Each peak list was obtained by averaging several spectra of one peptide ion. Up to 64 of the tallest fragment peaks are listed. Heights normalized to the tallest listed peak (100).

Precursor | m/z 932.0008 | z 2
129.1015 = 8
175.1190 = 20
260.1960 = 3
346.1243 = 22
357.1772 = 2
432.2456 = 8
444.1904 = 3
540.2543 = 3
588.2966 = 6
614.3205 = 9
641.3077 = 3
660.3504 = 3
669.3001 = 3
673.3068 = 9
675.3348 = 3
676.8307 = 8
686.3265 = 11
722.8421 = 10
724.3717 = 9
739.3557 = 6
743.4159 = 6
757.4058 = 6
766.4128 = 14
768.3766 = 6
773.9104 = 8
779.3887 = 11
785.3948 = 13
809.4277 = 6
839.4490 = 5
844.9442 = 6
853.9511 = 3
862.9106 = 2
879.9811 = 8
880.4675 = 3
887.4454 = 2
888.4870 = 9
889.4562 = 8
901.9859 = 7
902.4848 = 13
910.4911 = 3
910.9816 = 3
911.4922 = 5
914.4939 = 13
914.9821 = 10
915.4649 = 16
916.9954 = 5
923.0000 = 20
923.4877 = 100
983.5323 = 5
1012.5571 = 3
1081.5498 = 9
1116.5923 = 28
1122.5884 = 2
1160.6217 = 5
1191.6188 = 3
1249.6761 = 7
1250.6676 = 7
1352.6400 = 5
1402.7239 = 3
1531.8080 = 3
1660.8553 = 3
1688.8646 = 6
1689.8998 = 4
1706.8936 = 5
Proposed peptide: RLSQEQLQHAQQVAAR
Certainty: 99%
Modified residues: none; Elemental formula: C77H131N29O25; Monoisotopic mass: 1861.9871 Da; Protein's organism: Escherichia coli; Order not shown by the fragments: L2-E5, Q6-Q8
Fragment matches: 175.1190 y1, 614.3205 b5, 660.3504 b11++, 724.3717 b12++, 743.4159 y7, 773.9104 b13++, 809.4277 b14++, 844.9442 b15++, 853.9511 y15++, 880.4675 y8, 923.0000 parent-H2O++, 923.4877 parent-NH3++, 983.5323 b8, 1191.6188 b10, 1249.6761 y11, 1250.6676 y11 isotope, 1688.8646 b15, 1706.8936 y15

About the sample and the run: Sampled organism(s): Escherichia coli. Fragmentation: HCD.